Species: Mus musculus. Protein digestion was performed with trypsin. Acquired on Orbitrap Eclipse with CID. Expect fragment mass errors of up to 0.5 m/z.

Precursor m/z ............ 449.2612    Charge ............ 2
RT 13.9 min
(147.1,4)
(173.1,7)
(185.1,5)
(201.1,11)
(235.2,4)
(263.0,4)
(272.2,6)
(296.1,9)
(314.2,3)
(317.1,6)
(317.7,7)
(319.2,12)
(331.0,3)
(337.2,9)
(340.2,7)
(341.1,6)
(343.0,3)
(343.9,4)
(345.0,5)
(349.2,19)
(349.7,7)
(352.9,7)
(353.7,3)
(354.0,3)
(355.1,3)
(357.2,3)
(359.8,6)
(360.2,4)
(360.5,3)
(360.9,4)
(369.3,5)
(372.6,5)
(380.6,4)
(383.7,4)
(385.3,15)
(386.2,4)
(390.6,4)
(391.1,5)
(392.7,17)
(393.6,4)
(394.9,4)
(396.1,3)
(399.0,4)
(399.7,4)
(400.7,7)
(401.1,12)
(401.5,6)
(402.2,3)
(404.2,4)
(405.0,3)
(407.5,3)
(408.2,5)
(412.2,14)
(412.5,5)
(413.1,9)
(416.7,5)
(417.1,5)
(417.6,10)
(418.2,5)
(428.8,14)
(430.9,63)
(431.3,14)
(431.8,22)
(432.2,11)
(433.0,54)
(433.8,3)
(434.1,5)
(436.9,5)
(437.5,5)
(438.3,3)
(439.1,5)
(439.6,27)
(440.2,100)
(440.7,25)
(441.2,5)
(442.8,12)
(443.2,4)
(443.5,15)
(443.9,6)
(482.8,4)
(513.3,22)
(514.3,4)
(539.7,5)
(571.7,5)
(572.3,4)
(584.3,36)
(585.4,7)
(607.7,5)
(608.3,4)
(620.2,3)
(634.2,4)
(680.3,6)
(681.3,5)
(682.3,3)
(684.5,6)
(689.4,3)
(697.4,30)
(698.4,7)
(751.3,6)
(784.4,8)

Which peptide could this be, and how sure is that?
LSIATGHAK (99%)

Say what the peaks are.
147.1 = y1; 412.2 = y4; 513.3 = y5; 584.3 = y6; 697.4 = y7; 349.2 = y7 2+; 784.4 = y8; 392.7 = y8 2+; 201.1 = b2; 314.2 = b3; 385.3 = b4; 337.2 = y3-H2O; 296.1 = b3-H2O; 173.1 = a2; 440.2 = precursor-H2O 2+; 386.2 = b4 iso1; 514.3 = y5 iso1; 585.4 = y6 iso1; 698.4 = y7 iso1

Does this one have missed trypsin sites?
It has none.

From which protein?
Melanocyte protein PMEL (Pmel, Q60696), residues 169 to 177.